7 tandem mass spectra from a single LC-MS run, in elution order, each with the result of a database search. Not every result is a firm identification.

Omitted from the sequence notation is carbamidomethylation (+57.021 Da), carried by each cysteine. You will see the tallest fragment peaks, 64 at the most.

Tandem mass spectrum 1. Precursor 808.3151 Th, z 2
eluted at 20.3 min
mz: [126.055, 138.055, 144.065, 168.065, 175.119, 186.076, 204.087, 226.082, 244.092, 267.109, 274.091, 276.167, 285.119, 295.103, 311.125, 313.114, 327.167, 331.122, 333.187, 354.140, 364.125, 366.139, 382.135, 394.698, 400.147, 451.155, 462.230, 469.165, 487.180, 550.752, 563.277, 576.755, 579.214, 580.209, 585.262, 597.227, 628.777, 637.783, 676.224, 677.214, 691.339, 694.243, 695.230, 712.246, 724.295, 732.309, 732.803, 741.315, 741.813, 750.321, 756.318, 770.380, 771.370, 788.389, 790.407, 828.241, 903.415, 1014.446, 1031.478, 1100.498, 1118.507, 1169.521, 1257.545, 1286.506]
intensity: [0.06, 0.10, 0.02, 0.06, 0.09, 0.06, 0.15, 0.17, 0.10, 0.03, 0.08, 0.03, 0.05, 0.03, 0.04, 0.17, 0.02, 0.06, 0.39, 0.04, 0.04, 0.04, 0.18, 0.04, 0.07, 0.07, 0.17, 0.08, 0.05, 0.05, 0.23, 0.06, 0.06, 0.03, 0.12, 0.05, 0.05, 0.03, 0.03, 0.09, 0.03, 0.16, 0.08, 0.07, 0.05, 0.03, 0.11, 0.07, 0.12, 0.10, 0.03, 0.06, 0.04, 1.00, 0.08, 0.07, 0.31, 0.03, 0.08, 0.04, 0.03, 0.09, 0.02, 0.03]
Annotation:
175.119 → y1
226.082 → b2-18
244.092 → b2
276.167 → y2
313.114 → b3-18
327.167 → int. PQT
331.122 → b3
333.187 → y3
394.698 → y7^2
400.147 → b4-18
462.230 → y4
487.180 → b5-98
550.752 → y10-98^2
563.277 → y5
637.783 → y12-98^2
691.339 → y6
770.380 → y7-18
788.389 → y7
828.241 → b7
903.415 → y8
1014.446 → y9-17
1031.478 → y9
1100.498 → y10-98
First choice: ENSSS(ph)QDPQTEGTR (confidence 55%); alternatively ENSS(ph)SQDPQTEGTR (confidence 35%); alternatively ENS(ph)SSQDPQTEGTR (confidence 5%)
The peaks do not settle the modification site.
Protein: Poliovirus receptor (PVR, P15151)

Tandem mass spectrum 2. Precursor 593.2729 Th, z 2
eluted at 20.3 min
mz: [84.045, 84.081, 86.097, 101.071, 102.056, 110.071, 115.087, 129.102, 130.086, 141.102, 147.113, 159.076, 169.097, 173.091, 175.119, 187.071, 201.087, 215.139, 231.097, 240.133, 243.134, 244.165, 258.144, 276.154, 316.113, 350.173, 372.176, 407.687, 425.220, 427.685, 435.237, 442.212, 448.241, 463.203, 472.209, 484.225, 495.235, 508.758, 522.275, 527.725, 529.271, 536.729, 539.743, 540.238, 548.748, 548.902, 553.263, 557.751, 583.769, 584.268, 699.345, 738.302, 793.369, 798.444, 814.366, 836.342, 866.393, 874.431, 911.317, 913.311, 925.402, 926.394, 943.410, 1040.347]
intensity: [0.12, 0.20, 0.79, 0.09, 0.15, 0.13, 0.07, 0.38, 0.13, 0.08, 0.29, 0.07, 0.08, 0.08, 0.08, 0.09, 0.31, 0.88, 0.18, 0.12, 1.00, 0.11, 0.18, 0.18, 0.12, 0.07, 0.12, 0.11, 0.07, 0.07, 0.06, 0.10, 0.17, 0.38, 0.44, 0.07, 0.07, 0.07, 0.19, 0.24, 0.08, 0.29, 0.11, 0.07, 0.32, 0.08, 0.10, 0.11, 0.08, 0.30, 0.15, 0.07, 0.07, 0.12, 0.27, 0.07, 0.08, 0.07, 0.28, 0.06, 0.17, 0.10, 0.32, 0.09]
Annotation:
84.045 → imm E-18
84.081 → imm K-17
86.097 → imm L/I
102.056 → imm E
110.071 → imm H
201.087 → y2-18
215.139 → a2
231.097 → int. TE
243.134 → b2
350.173 → y6^2
372.176 → b3
407.687 → y7^2
448.241 → y4
463.203 → y8-18^2
472.209 → y8^2
484.225 → b8^2
527.725 → y9-18^2
536.729 → y9^2
539.743 → b9-18^2
540.238 → b9-17^2
548.748 → b9^2
584.268 → precursor-18^2
699.345 → y6
738.302 → b6
814.366 → y7
866.393 → b7
925.402 → y8-18
943.410 → y8
First choice: LEEN(deam)NHKTEA (confidence 95%)
Mass error: +0.3 ppm | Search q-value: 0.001 | Protein: CD166 antigen (ALCAM, Q13740) | Residues whose order the peaks leave open: N5-H6

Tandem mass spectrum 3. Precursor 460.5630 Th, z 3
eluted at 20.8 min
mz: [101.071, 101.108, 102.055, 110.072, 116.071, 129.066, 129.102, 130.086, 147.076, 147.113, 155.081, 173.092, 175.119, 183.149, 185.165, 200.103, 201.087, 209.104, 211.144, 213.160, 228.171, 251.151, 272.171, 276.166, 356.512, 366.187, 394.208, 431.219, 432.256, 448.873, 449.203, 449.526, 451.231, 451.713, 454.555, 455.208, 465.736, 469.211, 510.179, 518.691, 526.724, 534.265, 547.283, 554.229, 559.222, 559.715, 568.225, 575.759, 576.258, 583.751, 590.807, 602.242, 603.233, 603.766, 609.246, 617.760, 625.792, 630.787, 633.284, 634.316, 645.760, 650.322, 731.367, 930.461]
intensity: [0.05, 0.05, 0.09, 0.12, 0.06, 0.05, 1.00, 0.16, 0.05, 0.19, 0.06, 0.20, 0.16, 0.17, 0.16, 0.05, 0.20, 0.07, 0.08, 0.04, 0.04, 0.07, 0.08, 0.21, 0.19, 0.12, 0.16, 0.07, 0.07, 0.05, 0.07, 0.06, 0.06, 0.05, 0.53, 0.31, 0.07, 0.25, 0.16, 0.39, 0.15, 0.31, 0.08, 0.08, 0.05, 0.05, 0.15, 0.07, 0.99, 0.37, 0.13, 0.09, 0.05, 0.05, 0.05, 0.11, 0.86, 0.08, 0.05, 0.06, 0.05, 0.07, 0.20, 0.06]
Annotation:
101.108 → a1
102.055 → imm E
175.119 → y1
211.144 → b2-17
228.171 → b2
276.166 → y2
454.555 → precursor-17^3
469.211 → y7^2
526.724 → y8^2
576.258 → y9^2
625.792 → y10^2
First choice: KVVDCSREETR as its M+1 isotope (confidence 99%)
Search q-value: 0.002 | Protein: High affinity cationic amino acid transporter 1 (SLC7A1, P30825) | Residues whose order the peaks leave open: C5-E9

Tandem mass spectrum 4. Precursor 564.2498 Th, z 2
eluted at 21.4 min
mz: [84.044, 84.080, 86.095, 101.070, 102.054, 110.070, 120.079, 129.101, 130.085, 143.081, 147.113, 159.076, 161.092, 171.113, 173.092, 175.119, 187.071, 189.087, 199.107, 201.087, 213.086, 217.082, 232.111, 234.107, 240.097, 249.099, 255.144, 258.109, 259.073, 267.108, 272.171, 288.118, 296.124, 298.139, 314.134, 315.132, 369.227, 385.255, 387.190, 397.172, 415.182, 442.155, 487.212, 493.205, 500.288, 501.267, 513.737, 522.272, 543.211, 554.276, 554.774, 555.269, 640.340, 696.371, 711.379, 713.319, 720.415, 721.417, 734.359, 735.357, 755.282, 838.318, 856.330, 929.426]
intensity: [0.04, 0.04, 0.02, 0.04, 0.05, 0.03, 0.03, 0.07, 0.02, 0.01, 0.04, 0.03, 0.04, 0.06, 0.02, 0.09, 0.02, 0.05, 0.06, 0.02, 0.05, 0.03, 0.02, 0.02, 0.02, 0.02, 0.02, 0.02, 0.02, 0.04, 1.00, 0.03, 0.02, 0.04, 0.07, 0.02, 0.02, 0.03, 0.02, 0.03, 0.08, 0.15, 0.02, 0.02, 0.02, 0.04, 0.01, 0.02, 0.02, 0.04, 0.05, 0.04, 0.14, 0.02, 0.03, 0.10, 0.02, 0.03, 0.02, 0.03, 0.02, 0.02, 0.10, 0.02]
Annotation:
171.113 → a2
175.119 → y1
189.087 → int. DT-28
199.107 → b2
213.086 → int. PD
217.082 → int. DT
255.144 → y2-17
272.171 → y2
296.124 → b3-18
314.134 → b3
387.190 → a4
397.172 → b4-18
415.182 → b4
442.155 → int. PN(deam)ND
713.319 → y6
838.318 → b8-18
856.330 → b8
First choice: TPDTPN(deam)NDPR (confidence 60%); alternatively TPDTPNN(deam)DPR (confidence 35%)
The peaks do not settle the modification site.
Protein: Serine/threonine-protein kinase N2 (PKN2, Q16513)

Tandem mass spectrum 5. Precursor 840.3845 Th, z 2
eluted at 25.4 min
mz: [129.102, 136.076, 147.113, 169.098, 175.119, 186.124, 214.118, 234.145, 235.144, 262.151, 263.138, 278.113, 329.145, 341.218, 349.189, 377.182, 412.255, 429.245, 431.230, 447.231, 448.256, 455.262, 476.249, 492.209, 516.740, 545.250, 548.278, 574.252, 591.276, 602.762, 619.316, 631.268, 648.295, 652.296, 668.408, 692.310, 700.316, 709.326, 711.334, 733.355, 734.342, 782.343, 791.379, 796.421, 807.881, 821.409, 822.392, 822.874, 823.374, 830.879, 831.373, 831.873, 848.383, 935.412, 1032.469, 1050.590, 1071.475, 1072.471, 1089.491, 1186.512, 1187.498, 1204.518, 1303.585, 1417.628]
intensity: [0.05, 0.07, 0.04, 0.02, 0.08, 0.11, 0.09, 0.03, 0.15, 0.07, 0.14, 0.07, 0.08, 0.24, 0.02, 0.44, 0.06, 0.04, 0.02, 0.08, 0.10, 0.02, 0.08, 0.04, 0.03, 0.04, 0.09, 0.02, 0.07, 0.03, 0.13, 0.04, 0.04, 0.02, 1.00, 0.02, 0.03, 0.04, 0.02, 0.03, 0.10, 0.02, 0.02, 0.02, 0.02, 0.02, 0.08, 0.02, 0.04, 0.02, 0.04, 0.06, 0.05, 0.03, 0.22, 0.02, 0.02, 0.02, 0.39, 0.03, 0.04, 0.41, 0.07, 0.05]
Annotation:
136.076 → imm Y
175.119 → y1
186.124 → int. NV-28
214.118 → int. NV
235.144 → a2
262.151 → y2
263.138 → b2
278.113 → int. YN
329.145 → int. NVD
349.189 → a3
377.182 → b3
447.231 → y4
448.256 → a4
476.249 → b4
492.209 → int. YNVD
516.740 → y10^2
545.250 → y11^2
548.278 → y5
574.252 → b5-17
591.276 → b5
602.762 → y12^2
619.316 → y6
631.268 → b6-17
648.295 → b6
652.296 → y13^2
700.316 → y14-18^2
734.342 → y7
782.343 → y15-17^2
831.373 → precursor-18^2
831.873 → precursor-17^2
848.383 → y8
935.412 → y9
1032.469 → y10
1071.475 → y11-18
1072.471 → y11-17
1089.491 → y11
1186.512 → y12-18
1187.498 → y12-17
1204.518 → y12
1303.585 → y13
1417.628 → y14
First choice: VYNVDGPSNN(deam)ATGQSR (confidence 90%); alternatively VYNVDGPSN(deam)NATGQSR (confidence 10%)
The peaks do not settle the modification site.
Mass error: -0.1 ppm | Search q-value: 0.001 | Protein: Vang-like protein 1 (VANGL1, Q8TAA9) | Residues whose order the peaks leave open: V1-Y2, G13-Q14

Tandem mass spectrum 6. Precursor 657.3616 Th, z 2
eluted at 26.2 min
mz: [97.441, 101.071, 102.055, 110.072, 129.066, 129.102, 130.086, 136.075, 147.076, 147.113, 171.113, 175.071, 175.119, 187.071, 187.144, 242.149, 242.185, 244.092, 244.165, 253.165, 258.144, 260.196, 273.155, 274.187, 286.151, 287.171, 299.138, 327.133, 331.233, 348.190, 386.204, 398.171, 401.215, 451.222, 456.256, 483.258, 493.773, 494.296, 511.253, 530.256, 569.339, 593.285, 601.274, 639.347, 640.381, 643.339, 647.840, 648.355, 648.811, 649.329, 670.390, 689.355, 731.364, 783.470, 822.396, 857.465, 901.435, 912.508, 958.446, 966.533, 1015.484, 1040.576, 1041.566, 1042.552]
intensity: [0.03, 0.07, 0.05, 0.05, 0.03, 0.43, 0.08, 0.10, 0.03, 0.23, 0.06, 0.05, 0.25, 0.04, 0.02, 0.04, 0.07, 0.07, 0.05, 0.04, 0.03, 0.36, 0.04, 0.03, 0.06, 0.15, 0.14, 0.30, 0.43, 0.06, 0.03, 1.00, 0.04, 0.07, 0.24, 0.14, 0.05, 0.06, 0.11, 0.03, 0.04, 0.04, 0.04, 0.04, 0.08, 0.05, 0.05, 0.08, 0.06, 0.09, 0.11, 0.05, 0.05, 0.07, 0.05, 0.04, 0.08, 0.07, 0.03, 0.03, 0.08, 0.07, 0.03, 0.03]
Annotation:
101.071 → imm Q
102.055 → imm E
175.119 → y1
273.155 → b3
401.215 → b4
456.256 → y4
530.256 → b5
569.339 → y5
643.339 → b6
648.355 → precursor-17^2
670.390 → y6
783.470 → y7
857.465 → b8
912.508 → y8
1040.576 → y9
First choice: SGKQEITLPPSR as its M+1 isotope (confidence 99%)
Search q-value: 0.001 | Protein: Cell surface glycoprotein MUC18 (MCAM, P43121) | Residues whose order the peaks leave open: S1-K3, P9-S11

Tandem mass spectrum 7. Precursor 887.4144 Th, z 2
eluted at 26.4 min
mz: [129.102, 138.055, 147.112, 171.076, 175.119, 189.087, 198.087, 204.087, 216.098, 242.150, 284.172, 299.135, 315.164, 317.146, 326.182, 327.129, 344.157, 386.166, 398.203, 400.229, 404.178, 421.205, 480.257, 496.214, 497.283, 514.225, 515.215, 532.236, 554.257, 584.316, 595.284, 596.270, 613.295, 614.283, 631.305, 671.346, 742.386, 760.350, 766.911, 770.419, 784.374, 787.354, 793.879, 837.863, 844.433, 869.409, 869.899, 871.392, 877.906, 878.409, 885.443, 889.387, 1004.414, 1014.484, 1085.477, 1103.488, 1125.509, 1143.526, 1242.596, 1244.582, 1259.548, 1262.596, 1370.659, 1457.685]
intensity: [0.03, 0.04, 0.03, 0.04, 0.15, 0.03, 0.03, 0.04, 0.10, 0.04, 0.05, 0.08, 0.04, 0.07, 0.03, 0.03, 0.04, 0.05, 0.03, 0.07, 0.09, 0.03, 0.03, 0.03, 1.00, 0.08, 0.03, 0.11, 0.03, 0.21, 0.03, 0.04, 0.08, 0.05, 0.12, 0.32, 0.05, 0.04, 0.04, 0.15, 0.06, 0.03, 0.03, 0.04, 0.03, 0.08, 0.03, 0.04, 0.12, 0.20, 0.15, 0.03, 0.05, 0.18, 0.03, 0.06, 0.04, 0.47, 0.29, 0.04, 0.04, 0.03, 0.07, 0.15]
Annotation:
171.076 → b2-18
175.119 → y1
189.087 → b2
198.087 → int. SQ-18
216.098 → int. SQ
299.135 → b3-18
315.164 → int. SQV
317.146 → b3
344.157 → int. QSQ
386.166 → b4-18
400.229 → y3
404.178 → b4
480.257 → y4-17
497.283 → y4
514.225 → b5-18
515.215 → b5-17
532.236 → b5
584.316 → y5
613.295 → b6-18
614.283 → b6-17
631.305 → b6
671.346 → y6
760.350 → b7
770.419 → y7
784.374 → y14-18^2
878.409 → precursor-18^2
885.443 → y8
889.387 → b8
1004.414 → b9
1014.484 → y9
1085.477 → b10-18
1103.488 → b10
1125.509 → y10-18
1143.526 → y10
1242.596 → y11
1259.548 → b12-18
1370.659 → y12
1457.685 → y13
First choice: TSQSQVEEDVSSPPQR (confidence 99%)
Mass error: -1.9 ppm | Protein: Y+L amino acid transporter 2 (SLC7A6, Q92536) | Cleavage: one end was not made by the enzyme | Residues whose order the peaks leave open: T1-S2, P14-Q15

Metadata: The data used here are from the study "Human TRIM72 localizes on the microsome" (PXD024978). Sampled organism(s): Homo sapiens. enzyme=trypsin. Measured on Q Exactive (HCD).